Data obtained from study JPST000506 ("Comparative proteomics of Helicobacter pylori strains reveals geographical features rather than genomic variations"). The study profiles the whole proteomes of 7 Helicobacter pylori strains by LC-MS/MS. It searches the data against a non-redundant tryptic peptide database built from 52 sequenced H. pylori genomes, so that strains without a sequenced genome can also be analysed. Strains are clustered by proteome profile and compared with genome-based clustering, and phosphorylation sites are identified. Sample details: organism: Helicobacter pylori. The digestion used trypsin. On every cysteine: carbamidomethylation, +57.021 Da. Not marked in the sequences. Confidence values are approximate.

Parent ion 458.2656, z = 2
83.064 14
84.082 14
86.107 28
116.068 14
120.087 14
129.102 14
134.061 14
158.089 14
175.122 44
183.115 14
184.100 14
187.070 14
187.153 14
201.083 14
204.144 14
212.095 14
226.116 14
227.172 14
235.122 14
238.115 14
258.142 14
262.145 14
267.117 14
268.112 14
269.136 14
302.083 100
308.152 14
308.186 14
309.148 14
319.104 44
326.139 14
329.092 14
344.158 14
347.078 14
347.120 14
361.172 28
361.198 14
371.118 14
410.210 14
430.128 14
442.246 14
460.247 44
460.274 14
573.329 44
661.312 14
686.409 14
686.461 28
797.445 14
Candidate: QTLLVGER, 99%
Mods: none
Formula: C39H70N12O13
Monoisotopic mass: 914.5185 Da
Error: -2.1 ppm
Matched intensity: 25%
Order not fixed by the main ion series: Q1-T2, G6-E7
Ion assignments: y1 = 175.122; y3 = 361.172; y4 = 460.247; y5 = 573.329; y6 = 686.409; y1-NH3 = 158.089; y3-NH3 = 344.158; y4-H2O = 442.246; b2-H2O = 212.095